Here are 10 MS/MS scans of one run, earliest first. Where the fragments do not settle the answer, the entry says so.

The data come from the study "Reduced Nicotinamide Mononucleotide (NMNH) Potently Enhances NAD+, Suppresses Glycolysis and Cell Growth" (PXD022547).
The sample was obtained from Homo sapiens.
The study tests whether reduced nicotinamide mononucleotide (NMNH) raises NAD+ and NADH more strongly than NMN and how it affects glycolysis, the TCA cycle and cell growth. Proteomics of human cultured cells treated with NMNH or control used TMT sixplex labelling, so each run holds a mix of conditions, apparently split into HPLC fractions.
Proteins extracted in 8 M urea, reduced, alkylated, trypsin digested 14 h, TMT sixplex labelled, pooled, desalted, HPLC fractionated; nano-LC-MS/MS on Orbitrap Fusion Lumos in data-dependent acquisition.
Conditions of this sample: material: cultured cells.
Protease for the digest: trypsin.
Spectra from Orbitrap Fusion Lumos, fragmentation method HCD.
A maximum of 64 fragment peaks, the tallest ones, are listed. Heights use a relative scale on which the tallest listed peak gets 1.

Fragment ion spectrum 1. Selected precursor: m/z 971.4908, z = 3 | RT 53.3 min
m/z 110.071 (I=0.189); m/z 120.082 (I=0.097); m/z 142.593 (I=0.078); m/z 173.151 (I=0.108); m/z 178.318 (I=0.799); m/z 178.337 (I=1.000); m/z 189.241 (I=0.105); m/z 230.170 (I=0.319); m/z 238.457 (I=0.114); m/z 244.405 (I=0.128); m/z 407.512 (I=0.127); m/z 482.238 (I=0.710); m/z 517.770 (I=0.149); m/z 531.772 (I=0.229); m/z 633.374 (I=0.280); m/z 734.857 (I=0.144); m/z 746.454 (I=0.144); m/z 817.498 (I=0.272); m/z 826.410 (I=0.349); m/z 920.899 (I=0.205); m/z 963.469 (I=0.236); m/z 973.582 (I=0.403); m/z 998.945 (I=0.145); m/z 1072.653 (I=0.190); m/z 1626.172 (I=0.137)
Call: [TMT6plex]-HIDC[Carbamidomethyl]AHVYQN[Deamidated]ENEVGVAIQEK[TMT6plex]
Match confidence: 0.80
Other possibilities: [TMT6plex]-HIDC[Carbamidomethyl]AHVYQ[Deamidated]NENEVGVAIQEK[TMT6plex], probability 0.10; [TMT6plex]-HIDC[Carbamidomethyl]AHVYQNEN[Deamidated]EVGVAIQEK[TMT6plex], probability 0.05
Protein's organism: Homo sapiens
Peak assignments for the first candidate: 482.238 b6++; 973.582 y7; 826.410 b5; 230.170 whole tag; 633.374 y3; 817.498 y5; 963.469 b6; 531.772 b7++; 920.899 b13++; 1072.653 y8; 110.071 imm H; 998.945 b15++; 734.857 b10++; 746.454 y4

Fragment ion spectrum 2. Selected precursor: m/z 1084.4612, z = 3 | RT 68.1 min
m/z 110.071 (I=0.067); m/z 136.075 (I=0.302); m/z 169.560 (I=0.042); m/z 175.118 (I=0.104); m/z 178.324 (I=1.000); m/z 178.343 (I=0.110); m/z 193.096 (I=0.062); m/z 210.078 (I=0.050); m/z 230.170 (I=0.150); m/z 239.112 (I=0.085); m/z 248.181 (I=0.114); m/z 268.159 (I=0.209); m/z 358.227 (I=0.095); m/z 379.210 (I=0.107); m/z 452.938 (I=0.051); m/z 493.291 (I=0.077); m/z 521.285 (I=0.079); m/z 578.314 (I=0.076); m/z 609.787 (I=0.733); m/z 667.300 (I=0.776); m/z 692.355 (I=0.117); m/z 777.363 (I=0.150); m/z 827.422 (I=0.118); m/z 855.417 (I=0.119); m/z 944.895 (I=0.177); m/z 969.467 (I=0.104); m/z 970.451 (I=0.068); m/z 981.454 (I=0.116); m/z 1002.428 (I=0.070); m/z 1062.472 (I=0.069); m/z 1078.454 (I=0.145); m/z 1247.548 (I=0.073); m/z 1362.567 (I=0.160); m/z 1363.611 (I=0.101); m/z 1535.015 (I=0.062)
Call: [TMT6plex]-GAYGGGYGGYDDYGGYN[Deamidated]DGYGFGSDRFGR selected as M+1
Match confidence: 0.90
Modified residues: a TMT 6/10/11-plex tag on the N-terminus and deamidation on N17
Protein's organism: Homo sapiens
Peak assignments: 667.300 y12++; 609.787 y11++; 136.075 imm Y; 268.159 y4++; 944.895 y17++; 1362.567 b12; 230.170 whole tag; 777.363 y7-NH3; 1078.454 prec-NH3+++; 855.417 b7; 827.422 a7; 692.355 b6; 981.454 y9-NH3; 379.210 y3; 969.467 b9; 175.118 y1; 358.227 b2; 521.285 b3; 493.291 a3; 578.314 b4; 1247.548 b11; 1002.428 y18++

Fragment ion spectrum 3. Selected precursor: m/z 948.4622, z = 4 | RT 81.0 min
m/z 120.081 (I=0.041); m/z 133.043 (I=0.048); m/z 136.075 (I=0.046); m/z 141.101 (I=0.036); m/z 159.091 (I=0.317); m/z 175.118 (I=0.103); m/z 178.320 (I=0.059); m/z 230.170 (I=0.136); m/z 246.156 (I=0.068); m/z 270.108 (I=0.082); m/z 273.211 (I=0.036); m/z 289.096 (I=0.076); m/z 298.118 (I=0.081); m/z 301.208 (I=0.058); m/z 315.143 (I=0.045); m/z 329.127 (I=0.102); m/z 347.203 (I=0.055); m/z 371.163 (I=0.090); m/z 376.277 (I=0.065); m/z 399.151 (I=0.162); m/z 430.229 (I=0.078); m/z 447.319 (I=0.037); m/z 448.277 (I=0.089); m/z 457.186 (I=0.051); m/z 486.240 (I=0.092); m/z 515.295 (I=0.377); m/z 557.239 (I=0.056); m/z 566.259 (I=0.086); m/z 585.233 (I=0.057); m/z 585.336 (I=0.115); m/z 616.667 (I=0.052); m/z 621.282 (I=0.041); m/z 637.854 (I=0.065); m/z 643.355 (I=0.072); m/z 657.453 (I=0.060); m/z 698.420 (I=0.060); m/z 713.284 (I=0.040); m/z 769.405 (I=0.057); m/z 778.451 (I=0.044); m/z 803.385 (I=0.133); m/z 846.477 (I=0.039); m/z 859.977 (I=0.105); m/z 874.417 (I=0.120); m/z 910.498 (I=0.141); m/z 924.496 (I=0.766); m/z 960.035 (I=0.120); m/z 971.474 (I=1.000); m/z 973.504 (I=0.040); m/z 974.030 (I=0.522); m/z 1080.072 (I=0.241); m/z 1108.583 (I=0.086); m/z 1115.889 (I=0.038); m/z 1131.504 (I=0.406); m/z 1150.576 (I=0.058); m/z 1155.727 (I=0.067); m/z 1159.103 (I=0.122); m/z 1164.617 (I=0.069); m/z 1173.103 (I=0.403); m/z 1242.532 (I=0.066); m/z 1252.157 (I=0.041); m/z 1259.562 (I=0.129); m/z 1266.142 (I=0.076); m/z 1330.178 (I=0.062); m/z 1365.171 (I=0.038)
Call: [TMT6plex]-AFHLFC[Carbamidomethyl]LRPALYEVPDGEWQC[Carbamidomethyl]PAC[Carbamidomethyl]QPATAR selected as M+1
Match confidence: 0.99
Modified residues: a TMT 6/10/11-plex tag on the N-terminus, carbamidomethylation on C6, carbamidomethylation on C21 and carbamidomethylation on C24
Protein's organism: Homo sapiens
Peak assignments: 971.474 y9; 924.496 b13++; 974.030 b14++; 1131.504 y10; 1173.103 b18++; 515.295 y5; 159.091 imm W; 1080.072 b16++; 399.151 internal-PDGE; 230.170 whole tag; 803.385 y7; 1259.562 y11; 874.417 y8; 585.336 b3; 859.977 b12++; 175.118 y1; 329.127 internal-C[Carbamidomethyl]PA; 486.240 y9++; 448.277 b2; 566.259 y10++; 1108.583 b17++; 270.108 internal-PDG; 1266.142 b19++; 289.096 internal-QC[Carbamidomethyl]; 643.355 y6; 246.156 y2; 1242.532 y11-NH3; 637.854 b8++; 1330.178 b20++; 698.420 b4; 301.208 b1; 585.233 internal-PDGEW; 347.203 y3; 616.667 b13+++; 457.186 internal-QC[Carbamidomethyl]PA; 133.043 imm C(cam); 136.075 imm Y; 778.451 b11++; 621.282 y11-H2O++; 120.081 imm F; 273.211 a1

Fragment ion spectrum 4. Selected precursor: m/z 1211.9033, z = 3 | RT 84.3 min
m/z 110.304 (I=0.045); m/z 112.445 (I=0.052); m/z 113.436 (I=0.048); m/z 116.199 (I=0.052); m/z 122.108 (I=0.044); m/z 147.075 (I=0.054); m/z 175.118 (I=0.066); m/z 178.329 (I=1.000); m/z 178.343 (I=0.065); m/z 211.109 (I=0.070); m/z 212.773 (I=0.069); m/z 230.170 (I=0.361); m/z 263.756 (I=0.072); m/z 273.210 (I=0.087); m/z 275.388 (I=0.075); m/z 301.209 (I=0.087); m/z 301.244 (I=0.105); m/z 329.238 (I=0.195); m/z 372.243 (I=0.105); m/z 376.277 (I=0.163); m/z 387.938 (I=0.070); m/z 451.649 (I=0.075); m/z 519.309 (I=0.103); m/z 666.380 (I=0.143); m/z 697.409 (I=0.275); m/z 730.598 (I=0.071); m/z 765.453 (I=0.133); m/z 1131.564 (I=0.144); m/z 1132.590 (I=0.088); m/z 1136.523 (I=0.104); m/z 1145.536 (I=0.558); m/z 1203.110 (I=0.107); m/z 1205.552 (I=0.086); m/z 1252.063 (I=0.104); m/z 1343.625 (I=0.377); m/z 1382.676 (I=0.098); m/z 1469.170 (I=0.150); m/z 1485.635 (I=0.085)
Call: [TMT6plex]-AAFFVTLDETEEGYRSEDPDTSMDSYAK[TMT6plex] selected as M+1
Match confidence: 0.90
Modified residues: a TMT 6/10/11-plex tag on the N-terminus and a TMT 6/10/11-plex tag on K28
Protein's organism: Homo sapiens
Peak assignments: 1145.536 b18++; 1343.625 y10; 230.170 whole tag; 697.409 y4; 376.277 y1; 1131.564 y8; 666.380 b4; 765.453 b5; 372.243 b2; 1136.523 b18-H2O++; 519.309 b3; 273.210 a1; 301.209 b1; 1205.552 y19++

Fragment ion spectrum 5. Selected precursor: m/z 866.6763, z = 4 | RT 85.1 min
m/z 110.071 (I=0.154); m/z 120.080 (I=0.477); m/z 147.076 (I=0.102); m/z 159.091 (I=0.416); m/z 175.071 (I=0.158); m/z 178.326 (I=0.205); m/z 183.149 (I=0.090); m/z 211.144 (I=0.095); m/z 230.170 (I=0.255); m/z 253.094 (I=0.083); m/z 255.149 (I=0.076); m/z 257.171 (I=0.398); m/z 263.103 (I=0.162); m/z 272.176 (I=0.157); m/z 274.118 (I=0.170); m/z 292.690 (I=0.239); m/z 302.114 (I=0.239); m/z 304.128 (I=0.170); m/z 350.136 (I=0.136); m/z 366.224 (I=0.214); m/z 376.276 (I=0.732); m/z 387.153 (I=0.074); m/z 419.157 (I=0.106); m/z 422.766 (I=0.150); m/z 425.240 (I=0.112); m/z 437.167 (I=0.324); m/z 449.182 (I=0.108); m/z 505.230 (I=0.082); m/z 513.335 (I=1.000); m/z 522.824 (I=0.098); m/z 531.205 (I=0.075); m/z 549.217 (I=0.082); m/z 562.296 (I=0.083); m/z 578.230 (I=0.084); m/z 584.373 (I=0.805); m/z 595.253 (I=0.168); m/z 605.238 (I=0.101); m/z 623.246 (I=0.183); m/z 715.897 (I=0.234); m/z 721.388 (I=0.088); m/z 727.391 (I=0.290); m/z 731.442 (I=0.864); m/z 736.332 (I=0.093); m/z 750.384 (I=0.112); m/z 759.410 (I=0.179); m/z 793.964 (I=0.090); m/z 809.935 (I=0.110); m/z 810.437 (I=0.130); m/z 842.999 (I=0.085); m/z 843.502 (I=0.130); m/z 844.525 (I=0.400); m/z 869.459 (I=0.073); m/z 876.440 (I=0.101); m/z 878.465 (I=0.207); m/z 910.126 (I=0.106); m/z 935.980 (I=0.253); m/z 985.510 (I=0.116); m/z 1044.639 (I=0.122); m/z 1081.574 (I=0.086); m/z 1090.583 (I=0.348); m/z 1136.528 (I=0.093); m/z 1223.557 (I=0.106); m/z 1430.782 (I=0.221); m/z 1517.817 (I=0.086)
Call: SSFDWLTGSSTDPLVDHTSPSSDSLLFAHK[TMT6plex]
Match confidence: 0.99
Modified residues: a TMT 6/10/11-plex tag on K30
Precursor error: -0.6 ppm
Protein's organism: Homo sapiens
Peak assignments: 513.335 y2; 731.442 y4; 584.373 y3; 376.276 y1; 120.080 imm F; 159.091 imm W; 844.525 y5; 257.171 y2++; 1090.583 y18++; 437.167 b4; 727.391 y18+++; 230.170 whole tag; 935.980 y15++; 302.114 internal-DW; 292.690 y3++; 715.897 y11++; 1430.782 y11; 366.224 y4++; 878.465 y14++; 623.246 b5; 759.410 y12++; 304.128 b3-H2O; 274.118 internal-DW-CO; 595.253 a5; 263.103 internal-FD; 175.071 b2; 110.071 imm H; 422.766 y5++; 350.136 internal-SFD; 810.437 y13++ M+1; 1044.639 y7; 985.510 y16++; 425.240 internal-DPLV; 809.935 y13++; 449.182 internal-FDW; 419.157 b4-H2O; 910.126 y24+++; 147.076 a2; 876.440 y23+++; 605.238 b5-H2O; 522.824 y7++; 211.144 internal-PL; 736.332 b6; 183.149 internal-PL-CO; 1517.817 y12; 1081.574 y18-H2O++; 562.296 internal-PLVDH; 253.094 internal-DH; 387.153 internal-PSSD; 869.459 y14-H2O++

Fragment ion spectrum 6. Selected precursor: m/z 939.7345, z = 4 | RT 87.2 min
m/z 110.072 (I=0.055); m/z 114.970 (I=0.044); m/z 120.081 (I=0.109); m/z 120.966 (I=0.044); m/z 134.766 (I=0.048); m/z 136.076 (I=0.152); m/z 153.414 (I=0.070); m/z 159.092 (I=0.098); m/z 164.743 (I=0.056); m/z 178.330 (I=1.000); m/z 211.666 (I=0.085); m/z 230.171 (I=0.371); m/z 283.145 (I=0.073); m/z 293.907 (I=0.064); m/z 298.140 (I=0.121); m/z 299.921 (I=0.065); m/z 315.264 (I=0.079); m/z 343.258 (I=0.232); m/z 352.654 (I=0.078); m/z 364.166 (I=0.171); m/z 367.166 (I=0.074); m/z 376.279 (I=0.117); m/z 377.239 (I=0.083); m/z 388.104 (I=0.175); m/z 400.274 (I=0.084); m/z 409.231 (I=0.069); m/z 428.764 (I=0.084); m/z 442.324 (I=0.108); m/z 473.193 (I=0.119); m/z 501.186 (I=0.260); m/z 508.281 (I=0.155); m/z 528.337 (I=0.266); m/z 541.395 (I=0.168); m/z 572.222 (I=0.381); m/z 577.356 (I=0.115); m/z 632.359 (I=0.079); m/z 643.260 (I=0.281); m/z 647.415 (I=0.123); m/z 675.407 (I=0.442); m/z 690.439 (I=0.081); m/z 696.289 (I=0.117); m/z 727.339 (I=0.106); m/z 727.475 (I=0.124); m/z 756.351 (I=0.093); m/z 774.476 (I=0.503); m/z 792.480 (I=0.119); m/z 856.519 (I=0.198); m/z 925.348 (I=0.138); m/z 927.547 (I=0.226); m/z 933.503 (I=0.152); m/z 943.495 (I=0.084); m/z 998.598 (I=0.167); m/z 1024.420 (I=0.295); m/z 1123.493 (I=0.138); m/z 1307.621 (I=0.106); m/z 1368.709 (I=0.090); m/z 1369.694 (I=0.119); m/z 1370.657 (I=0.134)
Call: [TMT6plex]-LVVWEAAQNGADEGTELASNTHNIAQDLSNK[TMT6plex] selected as M+2
Match confidence: 0.85
Other possibilities: something else, probability 0.15
Modified residues: a TMT 6/10/11-plex tag on the N-terminus and a TMT 6/10/11-plex tag on K31
Protein's organism: Homo sapiens
Peak assignments: 230.171 whole tag; 343.258 b1; 927.547 b6; 856.519 b5; 541.395 b3; 998.598 b7; 727.475 b4; 376.279 y1; 577.356 y3; 442.324 b2; 159.092 imm W; 690.439 y4; 315.264 a1; 110.072 imm H

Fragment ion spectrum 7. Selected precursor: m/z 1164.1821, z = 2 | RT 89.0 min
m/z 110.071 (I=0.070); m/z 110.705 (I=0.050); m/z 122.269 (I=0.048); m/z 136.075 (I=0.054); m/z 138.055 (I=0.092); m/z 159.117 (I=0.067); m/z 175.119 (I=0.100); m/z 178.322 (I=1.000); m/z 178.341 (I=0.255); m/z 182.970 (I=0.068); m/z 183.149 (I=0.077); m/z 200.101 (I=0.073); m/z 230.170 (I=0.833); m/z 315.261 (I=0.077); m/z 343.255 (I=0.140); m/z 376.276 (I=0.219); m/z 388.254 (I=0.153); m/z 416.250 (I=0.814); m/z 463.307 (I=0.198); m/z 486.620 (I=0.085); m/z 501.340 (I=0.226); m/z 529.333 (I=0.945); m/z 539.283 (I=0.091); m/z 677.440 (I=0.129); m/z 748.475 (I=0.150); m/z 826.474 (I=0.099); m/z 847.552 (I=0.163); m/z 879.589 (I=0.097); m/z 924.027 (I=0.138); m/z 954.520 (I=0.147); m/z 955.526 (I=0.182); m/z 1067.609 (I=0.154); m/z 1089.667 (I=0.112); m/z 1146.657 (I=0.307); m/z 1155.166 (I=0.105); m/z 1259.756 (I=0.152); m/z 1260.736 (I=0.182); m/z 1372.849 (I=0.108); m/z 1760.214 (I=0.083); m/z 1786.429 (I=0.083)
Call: [TMT6plex]-WIPEAQILGGGQVATLSK[TMT6plex] selected as M+1
Match confidence: 0.99
Modified residues: a TMT 6/10/11-plex tag on the N-terminus and a TMT 6/10/11-plex tag on K18
Protein's organism: Homo sapiens
Peak assignments: 529.333 b2; 230.170 whole tag; 416.250 b1; 1146.657 y10; 501.340 a2; 376.276 y1; 463.307 y2; 955.526 b6 M+1; 847.552 y6; 1067.609 b7; 388.254 a1; 1259.756 y11; 748.475 y5; 954.520 b6; 677.440 y4; 1089.667 y9; 1372.849 y12; 1155.166 prec-NH3++; 826.474 b5; 539.283 internal-PEAQI

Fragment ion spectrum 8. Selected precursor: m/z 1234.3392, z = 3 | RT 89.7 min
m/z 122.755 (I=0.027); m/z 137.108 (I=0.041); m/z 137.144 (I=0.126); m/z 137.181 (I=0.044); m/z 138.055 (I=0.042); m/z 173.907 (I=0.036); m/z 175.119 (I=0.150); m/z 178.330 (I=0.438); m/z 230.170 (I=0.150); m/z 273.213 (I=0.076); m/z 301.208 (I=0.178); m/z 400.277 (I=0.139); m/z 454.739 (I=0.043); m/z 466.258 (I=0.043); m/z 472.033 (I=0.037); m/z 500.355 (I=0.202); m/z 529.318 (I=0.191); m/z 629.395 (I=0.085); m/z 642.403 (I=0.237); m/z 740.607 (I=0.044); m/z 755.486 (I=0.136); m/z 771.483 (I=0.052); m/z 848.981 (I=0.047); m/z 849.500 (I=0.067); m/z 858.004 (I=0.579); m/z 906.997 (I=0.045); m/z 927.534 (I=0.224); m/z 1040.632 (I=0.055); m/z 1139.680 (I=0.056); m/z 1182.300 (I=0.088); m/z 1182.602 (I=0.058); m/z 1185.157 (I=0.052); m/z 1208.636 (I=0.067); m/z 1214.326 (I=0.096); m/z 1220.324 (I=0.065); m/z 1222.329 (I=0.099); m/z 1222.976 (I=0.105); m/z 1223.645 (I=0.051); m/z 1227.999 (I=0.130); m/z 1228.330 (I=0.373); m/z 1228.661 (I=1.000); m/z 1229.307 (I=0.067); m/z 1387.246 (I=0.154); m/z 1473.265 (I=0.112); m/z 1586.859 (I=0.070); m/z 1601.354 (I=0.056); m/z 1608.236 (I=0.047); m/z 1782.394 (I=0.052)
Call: [TMT6plex]-AVELLGDIVQNC[Carbamidomethyl]SLEDSQIEK[TMT6plex]ERDVILR selected as M+1
Match confidence: 0.90
Modified residues: a TMT 6/10/11-plex tag on the N-terminus, carbamidomethylation on C12 and a TMT 6/10/11-plex tag on K21
Protein's organism: Homo sapiens
Peak assignments: 1228.661 prec-NH3+++ M+1; 858.004 y12++; 1228.330 prec-NH3+++; 642.403 b4; 927.534 b7; 500.355 y4; 529.318 b3; 301.208 b1; 1387.246 y21++; 175.119 y1; 230.170 whole tag; 400.277 b2; 755.486 b5; 1227.999 prec-H2O+++; 1473.265 y23++; 629.395 y8++; 273.213 a1; 1139.680 b9; 771.483 y6; 906.997 y13-NH3++

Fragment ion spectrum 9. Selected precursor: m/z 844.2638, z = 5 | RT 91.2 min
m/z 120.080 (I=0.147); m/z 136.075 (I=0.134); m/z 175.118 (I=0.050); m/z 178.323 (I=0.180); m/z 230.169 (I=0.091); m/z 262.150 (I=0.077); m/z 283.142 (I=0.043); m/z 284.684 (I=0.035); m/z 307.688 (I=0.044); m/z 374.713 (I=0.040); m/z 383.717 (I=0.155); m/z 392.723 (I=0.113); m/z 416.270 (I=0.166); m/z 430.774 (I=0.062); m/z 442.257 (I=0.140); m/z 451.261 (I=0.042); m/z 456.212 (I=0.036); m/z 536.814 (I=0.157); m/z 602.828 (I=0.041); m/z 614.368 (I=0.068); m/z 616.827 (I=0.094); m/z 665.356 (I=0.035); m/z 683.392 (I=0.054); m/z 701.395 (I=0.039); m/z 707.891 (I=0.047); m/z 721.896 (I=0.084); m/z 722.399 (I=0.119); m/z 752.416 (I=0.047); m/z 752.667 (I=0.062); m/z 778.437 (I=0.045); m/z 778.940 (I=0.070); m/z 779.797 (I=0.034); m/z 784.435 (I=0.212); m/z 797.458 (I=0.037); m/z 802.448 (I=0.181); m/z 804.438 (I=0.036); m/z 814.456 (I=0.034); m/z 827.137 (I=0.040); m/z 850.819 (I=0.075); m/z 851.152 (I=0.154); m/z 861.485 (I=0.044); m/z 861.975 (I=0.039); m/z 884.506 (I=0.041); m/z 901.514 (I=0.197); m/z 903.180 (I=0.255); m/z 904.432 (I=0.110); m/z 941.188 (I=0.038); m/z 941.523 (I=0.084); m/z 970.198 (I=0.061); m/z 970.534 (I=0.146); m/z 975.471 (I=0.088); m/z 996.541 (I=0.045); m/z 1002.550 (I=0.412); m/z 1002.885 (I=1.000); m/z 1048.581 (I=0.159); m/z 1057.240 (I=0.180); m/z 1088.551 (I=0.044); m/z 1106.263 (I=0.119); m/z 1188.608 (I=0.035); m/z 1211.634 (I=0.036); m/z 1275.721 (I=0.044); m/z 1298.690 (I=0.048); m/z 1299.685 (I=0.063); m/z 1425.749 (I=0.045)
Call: [TMT6plex]-SVPTSTVFYPSDGVATEK[TMT6plex]AVELAANTK[TMT6plex]GIC[Carbamidomethyl]FIR selected as M+1
Match confidence: 0.90
Modified residues: a TMT 6/10/11-plex tag on the N-terminus, a TMT 6/10/11-plex tag on K18, a TMT 6/10/11-plex tag on K27 and carbamidomethylation on C30
Protein's organism: Homo sapiens
Peak assignments: 1002.885 y24+++ M+1; 1002.550 y24+++; 784.435 b6-H2O; 901.514 b7; 802.448 b6; 416.270 b2; 1048.581 b8; 851.152 y19+++ M+1; 120.080 imm F; 970.534 y23+++ M+1; 136.075 imm Y; 230.169 whole tag; 941.523 y22+++ M+1; 850.819 y19+++; 614.368 b4; 970.198 y23+++; 683.392 b5-H2O; 175.118 y1; 861.485 y13++; 1275.721 y19++; 827.137 y18+++; 701.395 b5; 941.188 y22+++; 1211.634 b9

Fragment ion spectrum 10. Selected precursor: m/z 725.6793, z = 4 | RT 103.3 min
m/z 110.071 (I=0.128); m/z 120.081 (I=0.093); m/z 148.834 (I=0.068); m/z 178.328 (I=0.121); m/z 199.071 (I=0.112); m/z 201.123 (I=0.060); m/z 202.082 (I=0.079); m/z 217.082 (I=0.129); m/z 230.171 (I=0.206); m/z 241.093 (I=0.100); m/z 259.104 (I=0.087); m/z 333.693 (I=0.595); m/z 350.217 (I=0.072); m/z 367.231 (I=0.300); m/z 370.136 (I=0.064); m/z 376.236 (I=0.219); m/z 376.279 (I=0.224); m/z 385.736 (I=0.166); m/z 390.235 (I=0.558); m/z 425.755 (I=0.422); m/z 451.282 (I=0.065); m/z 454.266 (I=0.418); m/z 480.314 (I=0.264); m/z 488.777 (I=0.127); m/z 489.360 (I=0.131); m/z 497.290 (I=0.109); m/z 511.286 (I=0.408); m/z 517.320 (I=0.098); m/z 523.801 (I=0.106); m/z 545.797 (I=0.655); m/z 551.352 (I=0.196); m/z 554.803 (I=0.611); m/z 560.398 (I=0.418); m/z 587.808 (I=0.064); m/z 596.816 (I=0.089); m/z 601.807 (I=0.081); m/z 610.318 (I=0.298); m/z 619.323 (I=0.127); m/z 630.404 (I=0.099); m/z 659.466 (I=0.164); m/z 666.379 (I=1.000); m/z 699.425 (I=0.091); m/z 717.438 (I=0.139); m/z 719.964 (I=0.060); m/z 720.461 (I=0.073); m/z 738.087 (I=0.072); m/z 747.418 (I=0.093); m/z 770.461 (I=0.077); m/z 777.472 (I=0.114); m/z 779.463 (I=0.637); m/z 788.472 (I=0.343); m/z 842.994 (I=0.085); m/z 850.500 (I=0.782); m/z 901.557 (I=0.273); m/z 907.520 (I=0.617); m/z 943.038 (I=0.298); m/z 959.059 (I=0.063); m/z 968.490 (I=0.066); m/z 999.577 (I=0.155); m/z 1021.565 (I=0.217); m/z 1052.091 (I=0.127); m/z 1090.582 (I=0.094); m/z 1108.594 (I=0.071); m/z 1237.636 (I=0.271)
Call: [TMT6plex]-SSLLSALLAEMDK[TMT6plex]VEGHVAIK[TMT6plex] selected as M+1
Match confidence: 0.99
Modified residues: a TMT 6/10/11-plex tag on the N-terminus, a TMT 6/10/11-plex tag on K13 and a TMT 6/10/11-plex tag on K21
Protein's organism: Homo sapiens
Peak assignments: 907.520 y12++; 560.398 y3; 788.472 b6; 943.038 y13++; 901.557 b7; 480.314 y9+++; 376.279 y1; 376.236 a2; 230.171 whole tag; 659.466 y4; 999.577 y14++; 717.438 b5; 489.360 y2; 110.071 imm H; 1052.091 b16++; 777.472 y10++; 630.404 b4; 517.320 b3; 747.418 b17+++; 699.425 b5-H2O; 842.994 y11++; 770.461 b6-H2O; 720.461 y9++ M+1; 959.059 b14++; 719.964 y9++